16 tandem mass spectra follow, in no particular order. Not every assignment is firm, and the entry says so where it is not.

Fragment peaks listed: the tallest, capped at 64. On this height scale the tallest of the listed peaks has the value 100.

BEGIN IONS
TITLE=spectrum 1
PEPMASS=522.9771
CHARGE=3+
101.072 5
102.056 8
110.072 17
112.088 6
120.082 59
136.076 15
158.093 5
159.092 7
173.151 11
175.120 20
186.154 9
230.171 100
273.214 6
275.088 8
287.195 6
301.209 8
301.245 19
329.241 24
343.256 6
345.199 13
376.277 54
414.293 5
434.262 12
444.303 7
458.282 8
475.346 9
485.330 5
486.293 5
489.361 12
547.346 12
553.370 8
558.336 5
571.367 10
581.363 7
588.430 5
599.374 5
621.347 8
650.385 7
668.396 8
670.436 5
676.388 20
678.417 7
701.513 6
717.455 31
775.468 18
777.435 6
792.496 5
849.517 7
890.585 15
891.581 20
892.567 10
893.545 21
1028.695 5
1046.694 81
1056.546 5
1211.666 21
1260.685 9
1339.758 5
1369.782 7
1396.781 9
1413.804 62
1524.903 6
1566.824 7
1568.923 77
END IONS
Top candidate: (+229.16)-LTHSLEVAQIAR (confidence 75%)
Labelled peaks: 101.072 Q immonium | 102.056 E immonium | 110.072 H immonium | 112.088 R-17 immonium | 158.093 y1-17 | 175.120 y1 | 230.171 whole tag | 343.256 b1 | 444.303 b2 | 553.370 a3 | 558.336 y5 | 581.363 b3 | 650.385 b4-18 | 668.396 b4

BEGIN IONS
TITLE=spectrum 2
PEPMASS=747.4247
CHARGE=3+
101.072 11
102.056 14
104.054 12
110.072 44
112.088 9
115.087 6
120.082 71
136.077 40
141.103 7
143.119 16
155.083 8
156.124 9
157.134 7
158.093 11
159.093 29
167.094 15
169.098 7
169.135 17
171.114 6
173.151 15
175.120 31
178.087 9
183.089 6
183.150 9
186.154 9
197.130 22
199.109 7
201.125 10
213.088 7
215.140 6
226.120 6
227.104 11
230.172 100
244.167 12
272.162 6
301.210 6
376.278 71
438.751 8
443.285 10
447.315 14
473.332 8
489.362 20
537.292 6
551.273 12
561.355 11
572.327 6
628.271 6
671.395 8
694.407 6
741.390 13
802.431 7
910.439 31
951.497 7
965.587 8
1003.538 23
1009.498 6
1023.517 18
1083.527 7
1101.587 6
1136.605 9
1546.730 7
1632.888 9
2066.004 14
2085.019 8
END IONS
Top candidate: (+229.16)-FSTTEDLLPVISFNAK(+229.16) (confidence 80%)
Labelled peaks: 102.056 E immonium | 120.082 F immonium | 230.172 whole tag | 376.278 y1 | 447.315 y2 | 561.355 y3 | 910.439 b6 | 1023.517 b7 | 1136.605 b8

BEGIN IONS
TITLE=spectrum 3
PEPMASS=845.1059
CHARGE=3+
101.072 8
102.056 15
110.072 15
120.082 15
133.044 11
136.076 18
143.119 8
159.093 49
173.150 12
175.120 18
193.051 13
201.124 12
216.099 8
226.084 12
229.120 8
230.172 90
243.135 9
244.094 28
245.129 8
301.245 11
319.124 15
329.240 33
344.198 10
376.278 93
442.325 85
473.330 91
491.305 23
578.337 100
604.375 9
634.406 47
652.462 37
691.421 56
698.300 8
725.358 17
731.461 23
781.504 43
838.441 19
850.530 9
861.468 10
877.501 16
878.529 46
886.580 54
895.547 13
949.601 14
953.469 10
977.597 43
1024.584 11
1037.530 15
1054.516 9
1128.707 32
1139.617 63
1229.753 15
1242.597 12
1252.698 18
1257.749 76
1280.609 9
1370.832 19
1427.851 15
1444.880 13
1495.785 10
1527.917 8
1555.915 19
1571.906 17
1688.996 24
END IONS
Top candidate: (+229.16)-VLPLENEDINEC(+57.02)WISDK(+229.16) isolated at M+1 (confidence 98%)
Labelled peaks: 102.056 E immonium | 133.044 C(cam) immonium | 159.093 W immonium | 201.124 int. IS | 216.099 int. EN-28 | 226.084 int. EN-18 | 229.120 int. DI | 230.172 whole tag | 243.135 int. LE | 244.094 int. EN | 301.245 a1 | 329.240 b1 | 376.278 y1 | 442.325 b2 | 491.305 y2 | 578.337 y3 | 652.462 b4 | 691.421 y4 | 698.300 int. PLENED | 781.504 b5 | 877.501 y5 | 878.529 b6-17 | 895.547 b6 | 1024.584 b7 | 1037.530 y6 | 1139.617 b8 | 1252.698 b9 | 1280.609 y8 | 1495.785 b11

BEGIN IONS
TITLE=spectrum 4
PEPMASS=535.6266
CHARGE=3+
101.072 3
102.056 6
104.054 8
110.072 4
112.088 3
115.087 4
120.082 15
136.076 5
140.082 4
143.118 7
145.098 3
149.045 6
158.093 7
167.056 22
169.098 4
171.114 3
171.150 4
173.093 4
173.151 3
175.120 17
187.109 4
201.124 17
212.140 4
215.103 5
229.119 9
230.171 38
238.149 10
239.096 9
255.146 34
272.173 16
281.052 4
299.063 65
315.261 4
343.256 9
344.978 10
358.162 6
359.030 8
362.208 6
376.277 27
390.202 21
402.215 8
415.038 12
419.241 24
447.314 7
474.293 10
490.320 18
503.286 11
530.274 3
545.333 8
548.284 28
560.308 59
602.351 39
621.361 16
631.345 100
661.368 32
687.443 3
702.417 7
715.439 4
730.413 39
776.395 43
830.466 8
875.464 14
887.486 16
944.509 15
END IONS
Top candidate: (+229.16)-C(+57.02)IGAVVDIEFPR (confidence 99%)
Labelled peaks: 102.056 E immonium | 112.088 R-17 immonium | 120.082 F immonium | 143.118 int. IG-28 | 158.093 y1-17 | 171.114 int. IG | 175.120 y1 | 187.109 int. VD-28 | 201.124 int. DI-28 | 215.103 int. VD | 229.119 int. DI | 230.171 whole tag | 255.146 y2-17 | 272.173 y2 | 358.162 int. DIE | 362.208 a1 | 390.202 b1 | 402.215 y3-17 | 419.241 y3 | 503.286 b2 | 530.274 y4-18 | 548.284 y4 | 560.308 b3 | 631.345 b4 | 661.368 y5 | 702.417 a5 | 730.413 b5 | 776.395 y6 | 875.464 y7 | 944.509 b7

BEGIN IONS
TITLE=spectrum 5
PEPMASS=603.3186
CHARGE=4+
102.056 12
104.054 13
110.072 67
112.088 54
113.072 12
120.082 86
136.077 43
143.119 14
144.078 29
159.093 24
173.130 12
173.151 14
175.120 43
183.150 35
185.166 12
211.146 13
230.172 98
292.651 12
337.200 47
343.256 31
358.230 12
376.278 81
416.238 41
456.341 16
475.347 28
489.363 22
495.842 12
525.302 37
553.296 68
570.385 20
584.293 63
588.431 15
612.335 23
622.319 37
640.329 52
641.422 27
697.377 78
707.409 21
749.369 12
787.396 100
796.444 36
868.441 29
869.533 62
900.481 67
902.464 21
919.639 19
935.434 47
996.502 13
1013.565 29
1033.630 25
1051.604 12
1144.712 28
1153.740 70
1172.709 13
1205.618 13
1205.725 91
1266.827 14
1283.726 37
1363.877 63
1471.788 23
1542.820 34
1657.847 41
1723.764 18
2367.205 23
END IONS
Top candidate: (+229.16)-GEHSIDAGMPESFNVLVK(+229.16) with a sodium ion in place of a proton (+21.982 Da) (unlocalised) (confidence 90%)
Labelled peaks: 102.056 E immonium | 104.054 M immonium | 110.072 H immonium | 120.082 F immonium | 230.172 whole tag | 376.278 y1 | 416.238 b2 | 475.347 y2 | 525.302 a3 | 553.296 b3 | 588.431 y3 | 612.335 a4 | 622.319 b4-18 | 640.329 b4 | 868.441 b6 | 996.502 b8 | 1283.726 y9 | 1471.788 y11 | 1542.820 y12 | 1657.847 y13 | 1723.764 b14

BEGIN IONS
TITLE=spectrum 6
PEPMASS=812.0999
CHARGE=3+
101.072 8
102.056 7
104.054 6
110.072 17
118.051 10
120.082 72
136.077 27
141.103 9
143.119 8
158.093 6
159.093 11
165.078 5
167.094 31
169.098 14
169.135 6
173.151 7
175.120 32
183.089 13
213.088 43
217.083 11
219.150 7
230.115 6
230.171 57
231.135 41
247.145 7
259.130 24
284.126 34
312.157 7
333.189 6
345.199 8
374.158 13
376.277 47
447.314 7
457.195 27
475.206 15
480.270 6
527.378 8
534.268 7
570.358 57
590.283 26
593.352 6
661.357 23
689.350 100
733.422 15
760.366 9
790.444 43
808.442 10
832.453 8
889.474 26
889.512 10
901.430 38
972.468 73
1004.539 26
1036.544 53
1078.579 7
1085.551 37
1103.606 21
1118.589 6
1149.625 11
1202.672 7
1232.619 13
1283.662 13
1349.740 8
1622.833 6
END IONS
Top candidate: (+229.16)-DMGGVPDAIFVVDVGYH(+57.02)K(+229.16) (confidence 90%)
Labelled peaks: 104.054 M immonium | 110.072 H immonium | 120.082 F immonium | 136.077 Y immonium | 213.088 int. PD | 219.150 int. FV-28 | 230.171 whole tag | 247.145 int. FV | 284.126 int. PDA | 312.157 int. VPD | 345.199 b1 | 376.277 y1 | 570.358 y2 | 590.283 b4 | 661.357 a5 | 689.350 b5 | 733.422 y3 | 790.444 y4 | 889.512 y5 | 901.430 b7 | 972.468 b8 | 1004.539 y6 | 1036.544 y17-18^2 | 1085.551 b9 | 1103.606 y7 | 1202.672 y8 | 1232.619 b10 | 1349.740 y9

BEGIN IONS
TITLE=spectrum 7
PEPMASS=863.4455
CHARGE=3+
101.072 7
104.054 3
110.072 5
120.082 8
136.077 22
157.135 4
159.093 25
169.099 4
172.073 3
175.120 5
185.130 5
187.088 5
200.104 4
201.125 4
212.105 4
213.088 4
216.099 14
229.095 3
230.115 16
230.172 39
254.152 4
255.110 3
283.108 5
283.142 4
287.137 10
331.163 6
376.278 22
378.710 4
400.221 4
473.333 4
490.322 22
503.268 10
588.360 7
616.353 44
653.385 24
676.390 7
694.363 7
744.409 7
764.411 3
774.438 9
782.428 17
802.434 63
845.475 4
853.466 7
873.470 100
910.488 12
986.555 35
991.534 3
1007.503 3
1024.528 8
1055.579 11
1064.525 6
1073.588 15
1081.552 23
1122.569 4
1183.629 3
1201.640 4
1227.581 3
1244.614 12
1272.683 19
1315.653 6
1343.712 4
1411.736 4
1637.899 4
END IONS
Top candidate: (+229.16)-GDTLWAISQAAYGNGAEYNK(+229.16) isolated at M+1 (confidence 99%)
Labelled peaks: 101.072 Q immonium | 136.077 Y immonium | 157.135 int. AI-28 | 159.093 W immonium | 172.073 int. GN | 185.130 int. AI | 200.104 int. QA | 201.125 int. IS | 216.099 int. SQ | 229.095 int. GNG | 230.172 whole tag | 287.137 int. SQA | 376.278 y1 | 400.221 int. AISQ | 490.322 y2 | 503.268 b3 | 588.360 a4 | 616.353 b4 | 653.385 y3 | 764.411 y4-18 | 774.438 a5 | 782.428 y4 | 802.434 b5 | 845.475 a6 | 853.466 y5 | 873.470 b6 | 910.488 y6 | 986.555 b7 | 1007.503 y7-17 | 1024.528 y7 | 1055.579 b8-18 | 1064.525 y8-17 | 1073.588 b8 | 1081.552 y8 | 1183.629 b9-18 | 1201.640 b9 | 1227.581 y9-17 | 1244.614 y9 | 1272.683 b10 | 1315.653 y10 | 1343.712 b11

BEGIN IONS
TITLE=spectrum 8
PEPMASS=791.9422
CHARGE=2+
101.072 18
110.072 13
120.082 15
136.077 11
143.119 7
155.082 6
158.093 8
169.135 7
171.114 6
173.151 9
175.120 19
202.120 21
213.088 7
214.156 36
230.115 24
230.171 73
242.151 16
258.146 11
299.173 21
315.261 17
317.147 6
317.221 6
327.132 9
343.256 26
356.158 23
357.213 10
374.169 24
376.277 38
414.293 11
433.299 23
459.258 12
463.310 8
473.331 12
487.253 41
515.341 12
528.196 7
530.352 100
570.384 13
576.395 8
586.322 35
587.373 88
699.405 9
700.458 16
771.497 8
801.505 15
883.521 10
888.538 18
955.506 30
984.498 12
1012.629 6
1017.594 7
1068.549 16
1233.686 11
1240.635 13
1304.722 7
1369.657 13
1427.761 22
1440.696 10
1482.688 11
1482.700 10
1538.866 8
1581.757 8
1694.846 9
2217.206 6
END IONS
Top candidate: (+229.16)-IATPLFSYTGQR (confidence 60%)
Labelled peaks: 101.072 Q immonium | 120.082 F immonium | 136.077 Y immonium | 158.093 y1-17 | 175.120 y1 | 230.171 whole tag | 315.261 a1 | 343.256 b1 | 414.293 b2 | 515.341 b3 | 1068.549 y9 | 1240.635 y11

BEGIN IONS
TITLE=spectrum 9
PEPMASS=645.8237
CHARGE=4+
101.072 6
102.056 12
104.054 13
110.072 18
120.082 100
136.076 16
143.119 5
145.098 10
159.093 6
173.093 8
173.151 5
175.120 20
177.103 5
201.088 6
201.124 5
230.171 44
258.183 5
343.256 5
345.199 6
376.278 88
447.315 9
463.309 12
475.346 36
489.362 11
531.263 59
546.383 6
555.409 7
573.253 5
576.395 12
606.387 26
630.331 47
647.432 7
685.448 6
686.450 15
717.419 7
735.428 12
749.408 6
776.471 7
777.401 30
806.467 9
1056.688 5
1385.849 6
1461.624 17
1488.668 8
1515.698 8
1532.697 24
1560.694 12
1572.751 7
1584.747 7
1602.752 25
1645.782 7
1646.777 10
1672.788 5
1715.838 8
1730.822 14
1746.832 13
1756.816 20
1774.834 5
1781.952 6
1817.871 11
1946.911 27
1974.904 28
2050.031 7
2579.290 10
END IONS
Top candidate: not identified

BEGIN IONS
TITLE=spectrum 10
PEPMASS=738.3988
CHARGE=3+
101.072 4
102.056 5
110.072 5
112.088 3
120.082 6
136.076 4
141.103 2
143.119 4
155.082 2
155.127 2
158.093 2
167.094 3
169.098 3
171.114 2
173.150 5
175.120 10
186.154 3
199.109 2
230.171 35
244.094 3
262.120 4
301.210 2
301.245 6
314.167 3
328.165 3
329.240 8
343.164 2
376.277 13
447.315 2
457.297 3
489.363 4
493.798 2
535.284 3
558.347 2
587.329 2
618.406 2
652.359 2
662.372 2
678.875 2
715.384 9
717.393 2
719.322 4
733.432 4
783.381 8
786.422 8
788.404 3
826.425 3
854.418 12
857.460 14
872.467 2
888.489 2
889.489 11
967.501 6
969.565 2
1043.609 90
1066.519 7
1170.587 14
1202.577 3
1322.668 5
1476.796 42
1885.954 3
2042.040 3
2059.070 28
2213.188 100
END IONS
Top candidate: (+229.16)-VQEQ(+0.98)AAPTDGPRDELK(+229.16) (confidence 50%) or (+229.16)-VQ(+0.98)EQAAPTDGPRDELK(+229.16) (confidence 30%)
Labelled peaks for the first candidate: 101.072 Q immonium | 102.056 E immonium | 112.088 R-17 immonium | 230.171 whole tag | 301.245 a1 | 329.240 b1 | 376.277 y1 | 457.297 b2 | 489.363 y2 | 493.798 y6^2 | 558.347 a3 | 618.406 y3 | 678.875 y10^2 | 715.384 b4 | 733.432 y4 | 786.422 b5 | 857.460 b6 | 969.565 y6-17 | 1043.609 y7 | 1170.587 b9 | 2213.188 parent

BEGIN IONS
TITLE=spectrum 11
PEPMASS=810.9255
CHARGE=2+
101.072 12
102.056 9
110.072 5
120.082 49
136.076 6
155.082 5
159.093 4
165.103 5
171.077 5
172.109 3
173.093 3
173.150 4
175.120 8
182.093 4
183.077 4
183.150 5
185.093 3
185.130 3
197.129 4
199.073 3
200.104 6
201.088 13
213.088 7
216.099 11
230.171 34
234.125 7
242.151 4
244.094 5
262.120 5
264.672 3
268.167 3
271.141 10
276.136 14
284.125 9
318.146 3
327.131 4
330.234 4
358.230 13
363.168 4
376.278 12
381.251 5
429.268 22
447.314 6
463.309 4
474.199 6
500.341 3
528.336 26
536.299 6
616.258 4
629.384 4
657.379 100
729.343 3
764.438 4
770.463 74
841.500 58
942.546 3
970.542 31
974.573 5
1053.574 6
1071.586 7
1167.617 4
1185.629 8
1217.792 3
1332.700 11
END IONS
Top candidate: (+229.16)-QAVEIAETNFQAA (confidence 99%)
Labelled peaks: 101.072 Q immonium | 102.056 E immonium | 120.082 F immonium | 172.109 int. QA-28 | 173.093 int. AE-28 | 183.077 int. AE-18 | 185.130 int. IA | 200.104 int. QA | 201.088 int. AE | 216.099 int. TN | 230.171 whole tag | 234.125 int. NF-28 | 262.120 int. NF | 271.141 y3-18 | 276.136 int. FQ | 330.234 a1 | 358.230 b1 | 363.168 int. TNF | 429.268 b2 | 500.341 a3 | 528.336 b3 | 629.384 a4 | 657.379 b4 | 770.463 b5 | 841.500 b6 | 942.546 a7 | 970.542 b7 | 1053.574 b8-18 | 1071.586 b8 | 1167.617 b9-18 | 1185.629 b9 | 1332.700 b10

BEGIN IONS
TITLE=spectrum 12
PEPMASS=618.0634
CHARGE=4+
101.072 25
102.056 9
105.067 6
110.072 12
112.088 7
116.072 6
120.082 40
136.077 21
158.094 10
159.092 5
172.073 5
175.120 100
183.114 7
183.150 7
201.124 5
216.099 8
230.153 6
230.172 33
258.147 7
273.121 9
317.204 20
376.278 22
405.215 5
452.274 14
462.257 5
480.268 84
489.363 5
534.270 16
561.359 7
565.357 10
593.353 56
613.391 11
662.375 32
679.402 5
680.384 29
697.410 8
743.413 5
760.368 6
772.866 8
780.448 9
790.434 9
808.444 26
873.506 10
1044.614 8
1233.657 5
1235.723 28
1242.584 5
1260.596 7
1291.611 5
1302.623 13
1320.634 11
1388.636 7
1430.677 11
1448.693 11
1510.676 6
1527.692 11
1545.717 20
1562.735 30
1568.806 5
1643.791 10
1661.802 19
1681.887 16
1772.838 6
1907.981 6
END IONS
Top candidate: (+229.16)-SYLSQVNGAPALQLPEPFDR plus a calcium ion in place of two protons (+37.947 Da), site not determined (confidence 90%)
Labelled peaks: 101.072 Q immonium | 112.088 R-17 immonium | 120.082 F immonium | 136.077 Y immonium | 158.094 y1-17 | 172.073 int. NG | 175.120 y1 | 183.114 int. LS-18 | 201.124 int. LS | 216.099 int. SQ | 230.172 whole tag | 273.121 y2-17 | 317.204 b1 | 452.274 a2 | 462.257 b2-18 | 480.268 b2 | 534.270 y4 | 565.357 a3 | 593.353 b3 | 662.375 b4-18 | 680.384 b4 | 772.866 y14-18^2 | 780.448 a5 | 790.434 b5-18 | 808.444 b5 | 1302.623 y11-18 | 1320.634 y11 | 1430.677 y13-18 | 1448.693 y13 | 1545.717 y14-17 | 1562.735 y14 | 1643.791 y15-18 | 1661.802 y15 | 1772.838 y16-17

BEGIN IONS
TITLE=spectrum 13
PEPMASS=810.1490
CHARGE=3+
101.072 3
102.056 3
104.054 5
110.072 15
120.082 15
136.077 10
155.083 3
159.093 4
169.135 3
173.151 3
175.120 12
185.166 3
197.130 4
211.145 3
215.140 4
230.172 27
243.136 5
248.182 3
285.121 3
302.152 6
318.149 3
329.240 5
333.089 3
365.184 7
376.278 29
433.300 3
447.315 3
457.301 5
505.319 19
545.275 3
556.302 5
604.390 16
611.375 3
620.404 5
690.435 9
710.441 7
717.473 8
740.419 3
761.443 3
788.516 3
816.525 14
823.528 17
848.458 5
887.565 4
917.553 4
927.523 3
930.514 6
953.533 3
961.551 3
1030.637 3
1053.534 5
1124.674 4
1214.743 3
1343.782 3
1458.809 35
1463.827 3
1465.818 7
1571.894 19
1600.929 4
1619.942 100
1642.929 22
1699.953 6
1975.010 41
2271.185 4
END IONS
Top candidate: (+229.16)-VGAPGVLPFGVAM(+15.99)VAPVIMK(+229.16) isolated at M+1 (confidence 99%)
Labelled peaks: 104.054 M immonium | 120.082 F immonium | 230.172 whole tag | 329.240 b1 | 376.278 y1 | 457.301 b3 | 611.375 b5 | 620.404 y3 | 710.441 b6 | 816.525 y5 | 823.528 b7 | 887.565 y6 | 1124.674 b10 | 1343.782 y11-17

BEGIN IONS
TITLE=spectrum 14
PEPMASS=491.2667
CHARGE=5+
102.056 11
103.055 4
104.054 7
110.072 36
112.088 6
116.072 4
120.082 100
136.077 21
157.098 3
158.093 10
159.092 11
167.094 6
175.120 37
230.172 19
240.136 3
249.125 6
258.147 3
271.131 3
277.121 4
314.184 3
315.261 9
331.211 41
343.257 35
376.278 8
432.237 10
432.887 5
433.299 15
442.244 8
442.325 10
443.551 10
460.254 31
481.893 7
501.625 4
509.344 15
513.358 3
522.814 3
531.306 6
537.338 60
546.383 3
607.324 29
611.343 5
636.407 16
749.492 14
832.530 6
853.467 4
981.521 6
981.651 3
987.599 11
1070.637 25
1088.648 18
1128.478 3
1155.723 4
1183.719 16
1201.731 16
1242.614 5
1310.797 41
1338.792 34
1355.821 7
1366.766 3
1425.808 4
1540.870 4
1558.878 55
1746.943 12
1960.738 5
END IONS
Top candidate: (+229.16)-IH(+57.02)VLTHTLHYGMGVFEGVR (confidence 90%)
Labelled peaks: 102.056 E immonium | 104.054 M immonium | 110.072 H immonium | 112.088 R-17 immonium | 120.082 F immonium | 136.077 Y immonium | 157.098 int. GV | 158.093 y1-17 | 175.120 y1 | 230.172 whole tag | 249.125 int. FE-28 | 277.121 int. FE | 314.184 y3-17 | 315.261 a1 | 331.211 y3 | 343.257 b1 | 442.244 y4-18 | 460.254 y4 | 509.344 a2 | 537.338 b2 | 607.324 y5 | 636.407 b3 | 749.492 b4 | 832.530 b5-18 | 987.599 b6 | 1070.637 b7-18 | 1088.648 b7 | 1183.719 b8-18 | 1201.731 b8 | 1310.797 a9 | 1338.792 b9 | 1540.870 b11-18 | 1558.878 b11 | 1746.943 b13

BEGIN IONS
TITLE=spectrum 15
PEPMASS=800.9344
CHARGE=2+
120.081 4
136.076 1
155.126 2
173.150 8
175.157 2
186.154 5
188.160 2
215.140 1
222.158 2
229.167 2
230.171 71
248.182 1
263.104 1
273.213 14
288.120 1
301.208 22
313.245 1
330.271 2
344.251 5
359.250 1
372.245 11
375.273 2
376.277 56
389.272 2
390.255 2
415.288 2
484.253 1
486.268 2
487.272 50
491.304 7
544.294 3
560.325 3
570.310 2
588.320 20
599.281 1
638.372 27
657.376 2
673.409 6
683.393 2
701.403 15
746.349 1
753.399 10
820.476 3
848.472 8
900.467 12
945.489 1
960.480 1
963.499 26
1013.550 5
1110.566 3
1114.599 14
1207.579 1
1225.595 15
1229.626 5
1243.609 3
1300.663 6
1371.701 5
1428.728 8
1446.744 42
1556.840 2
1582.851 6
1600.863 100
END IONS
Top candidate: (+229.16)-AADTLFDFDK(+229.16) (confidence 99%)
Labelled peaks: 120.081 F immonium | 215.140 int. TL | 230.171 whole tag | 263.104 int. FD | 273.213 a1 | 288.120 int. ADT | 301.208 b1 | 344.251 a2 | 359.250 y1-17 | 372.245 b2 | 376.277 y1 | 487.272 b3 | 491.304 y2 | 560.325 a4 | 570.310 b4-18 | 588.320 b4 | 638.372 y3 | 673.409 a5 | 683.393 b5-18 | 701.403 b5 | 753.399 y4 | 820.476 a6 | 848.472 b6 | 900.467 y5 | 945.489 b7-18 | 963.499 b7 | 1013.550 y6 | 1110.566 b8 | 1114.599 y7 | 1207.579 b9-18 | 1225.595 b9 | 1229.626 y8 | 1300.663 y9 | 1600.863 parent

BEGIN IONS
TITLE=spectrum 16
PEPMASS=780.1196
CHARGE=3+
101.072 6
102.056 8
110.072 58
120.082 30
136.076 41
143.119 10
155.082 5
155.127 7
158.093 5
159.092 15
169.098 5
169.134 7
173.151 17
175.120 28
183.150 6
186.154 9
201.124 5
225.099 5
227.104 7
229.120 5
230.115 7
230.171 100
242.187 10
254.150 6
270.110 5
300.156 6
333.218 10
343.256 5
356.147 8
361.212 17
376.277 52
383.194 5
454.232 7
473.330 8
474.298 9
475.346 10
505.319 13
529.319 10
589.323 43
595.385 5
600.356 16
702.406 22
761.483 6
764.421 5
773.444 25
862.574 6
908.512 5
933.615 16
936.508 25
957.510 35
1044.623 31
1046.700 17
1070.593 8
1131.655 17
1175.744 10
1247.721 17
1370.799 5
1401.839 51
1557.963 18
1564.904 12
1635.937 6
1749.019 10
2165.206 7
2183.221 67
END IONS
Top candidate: (+229.16)-MLDLAYPEEIAK(+229.16)EK(+229.16) isolated at M+1 (confidence 99%)
Labelled peaks: 102.056 E immonium | 136.076 Y immonium | 230.171 whole tag | 300.156 int. DLA | 333.218 a1 | 356.147 int. PEE | 361.212 b1 | 376.277 y1 | 474.298 b2 | 505.319 y2 | 589.323 b3 | 702.406 b4 | 773.444 b5 | 862.574 y3 | 908.512 b12-17^2 | 933.615 y4 | 936.508 b6 | 1046.700 y5 | 1175.744 y6 | 1401.839 y8 | 1564.904 y9 | 1635.937 y10 | 1749.019 y11

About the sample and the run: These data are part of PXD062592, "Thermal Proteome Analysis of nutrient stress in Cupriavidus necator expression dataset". Sample source (organism): Cupriavidus necator H16. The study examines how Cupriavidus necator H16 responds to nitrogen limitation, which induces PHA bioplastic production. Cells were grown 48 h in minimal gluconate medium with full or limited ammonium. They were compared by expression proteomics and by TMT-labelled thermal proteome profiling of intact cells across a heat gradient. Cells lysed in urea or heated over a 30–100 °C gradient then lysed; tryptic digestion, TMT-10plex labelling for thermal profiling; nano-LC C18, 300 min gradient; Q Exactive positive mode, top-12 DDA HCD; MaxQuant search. For digestion, trypsin was used. Acquired on Q Exactive. Peaks come from MaxQuant's processed lists, in which most multiply charged fragments are given as 1+.